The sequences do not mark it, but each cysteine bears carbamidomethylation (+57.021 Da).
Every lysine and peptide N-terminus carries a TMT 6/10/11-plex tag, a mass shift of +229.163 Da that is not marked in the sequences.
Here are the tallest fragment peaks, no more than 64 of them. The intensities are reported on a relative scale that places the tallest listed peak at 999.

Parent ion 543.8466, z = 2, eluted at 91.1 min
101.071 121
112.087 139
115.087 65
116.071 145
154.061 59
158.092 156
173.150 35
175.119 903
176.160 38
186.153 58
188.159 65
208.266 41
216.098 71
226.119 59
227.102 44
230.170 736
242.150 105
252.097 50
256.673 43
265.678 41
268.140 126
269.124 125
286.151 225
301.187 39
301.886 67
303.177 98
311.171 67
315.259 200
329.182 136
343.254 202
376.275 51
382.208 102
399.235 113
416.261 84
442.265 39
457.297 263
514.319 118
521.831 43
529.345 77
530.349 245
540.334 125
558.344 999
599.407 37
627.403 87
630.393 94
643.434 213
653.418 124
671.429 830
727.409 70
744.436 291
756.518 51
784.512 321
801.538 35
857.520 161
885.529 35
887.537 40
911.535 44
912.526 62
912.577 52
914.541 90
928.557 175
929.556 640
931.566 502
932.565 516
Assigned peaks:
ion	m/z
y1	175.12
y2	303.18
y3	416.26
y4	529.35
y5	630.39
y6	744.44
b1	343.25
b2	457.30
b3	558.34
b4	671.43
b5	784.51
b6	912.58
y1-17	158.09
y2-17	286.15
y3-17	399.24
y6-17	727.41
b3-18	540.33
b4-18	653.42
a1	315.26
a3	530.35
a4	643.43
a5	756.52
internal-NT	216.10
internal-LQ	242.15
internal-NTL-18	311.17
internal-NTL	329.18
internal-NTLL	442.27
imm Q	101.07
imm R-17	112.09
cleaved tag	230.17
Suggested sequence: LNTLLQR
Confidence in the match: 0.99
Mods: only the fixed ones
Monoisotopic mass: 1085.6760 Da
Matched intensity: 65%
Bond coverage: 6 of 6
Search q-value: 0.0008
Observed mass: 1085.679 Da
Order not shown by the fragments: none

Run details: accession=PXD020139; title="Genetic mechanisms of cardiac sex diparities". Sample origin: Mus musculus. Sample details: material: heart; mixed conditions: sexes and strains or genotypes in one TMT set; fraction: 3. The sample was digested using trypsin. Spectra were acquired by HCD fragmentation; the instrument was Q Exactive HF.